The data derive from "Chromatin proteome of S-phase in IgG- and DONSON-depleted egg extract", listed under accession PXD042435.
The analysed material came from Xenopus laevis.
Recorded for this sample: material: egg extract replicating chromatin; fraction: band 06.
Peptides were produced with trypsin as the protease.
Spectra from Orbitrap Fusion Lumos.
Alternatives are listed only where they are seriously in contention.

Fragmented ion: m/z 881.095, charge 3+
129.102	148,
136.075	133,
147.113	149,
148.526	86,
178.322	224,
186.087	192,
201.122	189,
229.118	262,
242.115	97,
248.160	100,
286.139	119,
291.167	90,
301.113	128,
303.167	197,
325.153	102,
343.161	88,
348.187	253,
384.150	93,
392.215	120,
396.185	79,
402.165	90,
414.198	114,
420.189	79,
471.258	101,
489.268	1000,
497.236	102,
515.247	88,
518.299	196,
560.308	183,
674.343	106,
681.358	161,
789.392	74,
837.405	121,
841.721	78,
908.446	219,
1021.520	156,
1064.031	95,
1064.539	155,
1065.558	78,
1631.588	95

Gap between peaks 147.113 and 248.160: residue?
Between the peaks lies a gap of 101.047, matching threonine (T), for which the residue mass is 101.048.

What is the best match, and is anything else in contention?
{"LDGQTPHEERQESIIAYNAPGSTK": "highly likely"}

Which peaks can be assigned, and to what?
147.113 = y1; 248.160 = y2; 392.215 = y4; 489.268 = y5; 560.308 = y6; 674.343 = y7; 837.405 = y8; 908.446 = y9; 1021.520 = y10; 1064.031 = y19 2+; 229.118 = b2; 286.139 = b3; 414.198 = b4; 515.247 = b5; 129.102 = y1-H2O; 471.258 = y5-H2O; 396.185 = b4-H2O; 497.236 = b5-H2O; 201.122 = a2; 186.087 = GQ internal; 242.115 = PGS internal; 301.113 = DGQ internal; 343.161 = PGST internal; 402.165 = DGQT internal; 420.189 = AYNA internal; 136.075 = immonium Y; 1064.539 = y19 2+ iso1

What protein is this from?
ISWI protein (smarca5.S, Q6DFM0), residues 522 to 545 (not unique: other genes encoding it, 2).

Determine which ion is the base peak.
The peak at m/z 489.268 is y5: the last 5 residues (PGSTK), charge 1+.

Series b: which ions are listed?
b2, b3, b4 and b5.

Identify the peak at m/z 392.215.
m/z: 392.215 | Ion: y4 | Description: the last 4 residues (GSTK), charge 1+